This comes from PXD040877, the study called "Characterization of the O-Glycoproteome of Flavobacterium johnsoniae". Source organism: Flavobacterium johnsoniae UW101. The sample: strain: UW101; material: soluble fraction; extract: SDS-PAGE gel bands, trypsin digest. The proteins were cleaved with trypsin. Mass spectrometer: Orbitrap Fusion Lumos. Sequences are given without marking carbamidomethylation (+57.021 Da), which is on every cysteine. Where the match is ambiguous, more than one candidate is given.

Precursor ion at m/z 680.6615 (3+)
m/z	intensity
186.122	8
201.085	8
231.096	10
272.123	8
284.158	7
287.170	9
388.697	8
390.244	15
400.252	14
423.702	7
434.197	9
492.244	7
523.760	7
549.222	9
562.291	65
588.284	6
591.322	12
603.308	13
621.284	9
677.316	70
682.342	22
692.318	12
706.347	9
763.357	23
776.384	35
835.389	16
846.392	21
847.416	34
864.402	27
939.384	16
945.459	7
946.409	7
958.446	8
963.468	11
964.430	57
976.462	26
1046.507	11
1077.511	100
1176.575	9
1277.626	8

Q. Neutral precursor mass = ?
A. Applying (m/z − 1.00728) × 3 yields 2038.963 Da.

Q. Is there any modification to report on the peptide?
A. Yes, the peptide is modified: deamidation on N14.

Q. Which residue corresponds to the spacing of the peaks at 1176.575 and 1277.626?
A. The peaks are 101.051 apart, matching threonine (T) with residue mass 101.048.

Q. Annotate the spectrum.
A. 390.244: y3 +RSK | 562.291: y5 +GD | 677.316: y6 +N[+0.9840] | 776.384: y7 +V | 388.697: y7(2+) | 847.416: y8 +A | 976.462: y9 +E | 1077.511: y10 +T | 1176.575: y11 +V | 1277.626: y12 +T | 492.244: b4 | 621.284: b5 +E | 692.318: b6 +A | 763.357: b7 +A | 864.402: b8 +T | 963.468: b9 +V | 682.342: b13(2+) | 958.446: y9-H2O | 846.392: b8-H2O | 423.702: b8-H2O(2+) | 945.459: b9-H2O | 1046.507: b10-H2O | 523.760: b10-H2O(2+) | 588.284: b11-H2O(2+) | 201.085: int(EA) | 231.096: int(TE) | 272.123: int(AEA)

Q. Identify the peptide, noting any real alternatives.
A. KYEAEAATVTEAVN[+0.9840]GDRSK (0.99)

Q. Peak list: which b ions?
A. b4, b5, b6, b7, b8, b9 and b13.

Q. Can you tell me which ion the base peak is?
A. Ion y10 is the peak at m/z 1077.511: the last 10 residues (TEAVNGDRSK), charge 1+.

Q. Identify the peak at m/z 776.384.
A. Identity of m/z 776.384: y7 - the last 7 residues (VNGDRSK), charge 1+.